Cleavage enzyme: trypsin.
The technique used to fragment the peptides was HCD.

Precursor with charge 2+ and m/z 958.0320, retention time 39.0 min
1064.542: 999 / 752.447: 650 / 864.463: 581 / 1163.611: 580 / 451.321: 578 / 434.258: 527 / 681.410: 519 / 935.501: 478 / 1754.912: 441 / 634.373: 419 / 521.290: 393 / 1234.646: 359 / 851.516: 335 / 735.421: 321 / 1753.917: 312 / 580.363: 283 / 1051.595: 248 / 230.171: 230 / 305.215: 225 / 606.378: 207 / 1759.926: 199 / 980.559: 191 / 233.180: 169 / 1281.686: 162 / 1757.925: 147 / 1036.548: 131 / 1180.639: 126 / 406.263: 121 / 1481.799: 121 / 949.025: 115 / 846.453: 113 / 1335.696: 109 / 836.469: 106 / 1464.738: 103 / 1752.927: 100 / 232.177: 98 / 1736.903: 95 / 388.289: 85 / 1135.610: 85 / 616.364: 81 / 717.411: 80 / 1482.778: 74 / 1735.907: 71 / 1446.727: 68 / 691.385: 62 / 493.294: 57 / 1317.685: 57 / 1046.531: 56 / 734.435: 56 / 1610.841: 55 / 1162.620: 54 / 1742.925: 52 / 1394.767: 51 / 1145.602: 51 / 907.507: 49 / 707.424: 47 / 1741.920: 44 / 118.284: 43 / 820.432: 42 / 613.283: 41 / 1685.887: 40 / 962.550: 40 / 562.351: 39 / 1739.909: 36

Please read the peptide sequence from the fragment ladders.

The precursor has m/z 958.0320 and charge 2+, which gives a neutral mass of 1914.049 Da.

In the y series, reading runs from the C-terminus and begins at water plus a proton (19.018):
y1 451.321: +432.303 = K(+304.21)
y2 580.363: +129.042 = E
y3 681.410: +101.047 = T
y4 752.447: +71.037 = A
y5 851.516: +99.069 = V
y6 980.559: +129.043 = E
y7 1051.595: +71.036 = A
y8 1180.639: +129.044 = E
y9 1281.686: +101.047 = T
y10 1394.767: +113.081 = L/I
y11 1481.799: +87.032 = S
How far from the last y ion to MH+? 433.26 = E with the terminal +304.21

b ions read from the N-terminal end; the starting point is a proton (1.007):
b1 434.258: +433.251 = E with the terminal +304.21
b2 521.290: +87.032 = S
b3 634.373: +113.083 = L/I
b4 735.421: +101.048 = T
b5 864.463: +129.042 = E
b6 935.501: +71.038 = A
b7 1064.542: +129.041 = E
b8 1163.611: +99.069 = V
b9 1234.646: +71.035 = A
b10 1335.696: +101.050 = T
b11 1464.738: +129.042 = E
Gap between the last b ion and the whole peptide (MH+, less water): 432.31 = K(+304.21)

Matched to [+304.2071]-ESLTEAEVATEK[+304.2071], 1914.044 Da calc. Telling L from I takes more than these masses.

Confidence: 99%
Fragment matches: tag ion at 305.22, a1 at 406.26, b1 at 434.26, y1 at 451.32, a2 at 493.29, b2 at 521.29, y2-18 at 562.35, y2 at 580.36, a3 at 606.38, b3-18 at 616.36, b3 at 634.37, y3 at 681.41, a4 at 707.42, b4-18 at 717.41, y4-18 at 734.44, b4 at 735.42, y4 at 752.45, a5 at 836.47, b5-18 at 846.45, y5 at 851.52, b5 at 864.46, a6 at 907.51, b6 at 935.50, prec-18^2+ at 949.03, y6-18 at 962.55, y6 at 980.56, a7 at 1036.55, b7-18 at 1046.53, y7 at 1051.60, b7 at 1064.54, a8 at 1135.61, b8-18 at 1145.60, y8-18 at 1162.62, b8 at 1163.61, y8 at 1180.64, b9 at 1234.65, y9 at 1281.69, b10-18 at 1317.69, b10 at 1335.70, y10 at 1394.77, b11-18 at 1446.73, b11 at 1464.74, y11 at 1481.80